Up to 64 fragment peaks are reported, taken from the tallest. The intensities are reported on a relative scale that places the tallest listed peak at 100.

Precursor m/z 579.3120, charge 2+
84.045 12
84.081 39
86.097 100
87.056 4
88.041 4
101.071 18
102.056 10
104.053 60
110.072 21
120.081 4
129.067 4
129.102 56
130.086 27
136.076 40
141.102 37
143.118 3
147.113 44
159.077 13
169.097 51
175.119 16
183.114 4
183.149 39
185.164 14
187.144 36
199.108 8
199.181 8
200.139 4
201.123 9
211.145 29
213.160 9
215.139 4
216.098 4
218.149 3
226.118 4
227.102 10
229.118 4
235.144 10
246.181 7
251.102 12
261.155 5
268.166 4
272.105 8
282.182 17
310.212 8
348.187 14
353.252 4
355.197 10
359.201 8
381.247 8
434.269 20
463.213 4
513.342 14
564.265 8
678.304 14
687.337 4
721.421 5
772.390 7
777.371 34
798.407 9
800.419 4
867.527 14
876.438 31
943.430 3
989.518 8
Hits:
- APIVVNTDSNK	99%
Modifications: none; Elemental formula: C49H84N14O18; Calculated monoisotopic mass: 1156.6088 Da; Precursor error: +0.6 ppm; Bonds covered: 9 of 10; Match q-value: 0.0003
Assignments:
84.045 12 ?
84.081 39 Imm-K-NH3
86.097 100 Imm-L/I
87.056 4 Imm-N
88.041 4 Imm-D
101.071 18 ?
102.056 10 ?
104.053 60 ?
110.072 21 ?
120.081 4 ?
129.067 4 ?
129.102 56 y1-H2O
130.086 27 y1-NH3
136.076 40 ?
141.102 37 a2
143.118 3 ?
147.113 44 y1
159.077 13 ?
169.097 51 b2
175.119 16 ?
183.114 4 ?
183.149 39 ?
185.164 14 ?
187.144 36 ?
199.108 8 ?
199.181 8 ?
200.139 4 ?
201.123 9 ?
211.145 29 ?
213.160 9 ?
215.139 4 ?
216.098 4 ?
218.149 3 ?
226.118 4 ?
227.102 10 ?
229.118 4 ?
235.144 10 ?
246.181 7 ?
251.102 12 ?
261.155 5 y2
268.166 4 ?
272.105 8 ?
282.182 17 b3
310.212 8 PIV internal
348.187 14 y3
353.252 4 a4
355.197 10 ?
359.201 8 ?
381.247 8 b4
434.269 20 ?
463.213 4 y4
513.342 14 ?
564.265 8 y5
678.304 14 y6
687.337 4 ?
721.421 5 ?
772.390 7 ?
777.371 34 y7
798.407 9 ?
800.419 4 ?
867.527 14 ?
876.438 31 y8
943.430 3 ?
989.518 8 y9

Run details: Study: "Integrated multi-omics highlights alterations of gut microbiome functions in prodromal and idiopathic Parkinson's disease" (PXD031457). The sample: organism: human gut metagenome; material: feces. enzyme=trypsin. Source instrument: Q Exactive HF.